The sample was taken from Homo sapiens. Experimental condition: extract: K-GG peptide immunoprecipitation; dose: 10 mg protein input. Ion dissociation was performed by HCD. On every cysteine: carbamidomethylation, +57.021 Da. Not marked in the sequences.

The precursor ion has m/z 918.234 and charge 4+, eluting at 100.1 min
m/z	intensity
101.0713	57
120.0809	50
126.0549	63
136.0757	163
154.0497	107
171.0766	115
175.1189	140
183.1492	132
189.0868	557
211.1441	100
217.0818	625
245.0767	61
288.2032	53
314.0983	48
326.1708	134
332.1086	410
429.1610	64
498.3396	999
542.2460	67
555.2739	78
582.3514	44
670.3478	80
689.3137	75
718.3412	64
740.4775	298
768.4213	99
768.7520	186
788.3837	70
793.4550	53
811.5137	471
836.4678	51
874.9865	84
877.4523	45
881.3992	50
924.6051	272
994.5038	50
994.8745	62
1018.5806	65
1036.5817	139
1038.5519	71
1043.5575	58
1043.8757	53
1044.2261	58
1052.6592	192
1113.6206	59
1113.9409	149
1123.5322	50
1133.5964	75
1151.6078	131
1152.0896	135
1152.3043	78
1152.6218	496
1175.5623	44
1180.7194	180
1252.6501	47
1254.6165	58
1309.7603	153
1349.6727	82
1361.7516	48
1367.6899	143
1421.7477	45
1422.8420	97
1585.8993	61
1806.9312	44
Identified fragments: 288.2032 -> y2, 1180.7194 -> y10, 1309.7603 -> y11, 1422.8420 -> y12, 793.4550 -> y13++, 874.9865 -> y14++, 768.4213 -> y19+++, 1043.5575 -> y26+++, 1113.6206 -> y28+++, 217.0818 -> b2, 332.1086 -> b3, 429.1610 -> b4, 542.2460 -> b5, 689.3137 -> b6, 788.3837 -> b7, 1254.6165 -> b11, 1367.6899 -> b12, 582.3514 -> y10-NH3++, 1038.5519 -> y17-NH3++, 314.0983 -> b3-H2O, 1349.6727 -> b12-H2O, 189.0868 -> a2, 326.1708 -> internal-DPL, 555.2739 -> internal-PIDTQ, 718.3412 -> internal-PIDTQY, 101.0713 -> Q immonium, 120.0809 -> F immonium, 136.0757 -> Y immonium, 768.7520 -> y19+++ isotope
Leading candidate: SEDPLFVLEHSLPIDTQYYLEQ(+0.98)QLAKPLLRI, 40%; SEDPLFVLEHSLPIDTQYYLEQQ(+0.98)LAKPLLRI, 35%; SEDPLFVLEHSLPIDTQYYLEQQLAKPLLRI picked at isotope +1, 5%
From protein: DNA polymerase delta catalytic subunit (POLD1, P28340) | Taxon: Homo sapiens | Measured neutral mass: 3668.907 Da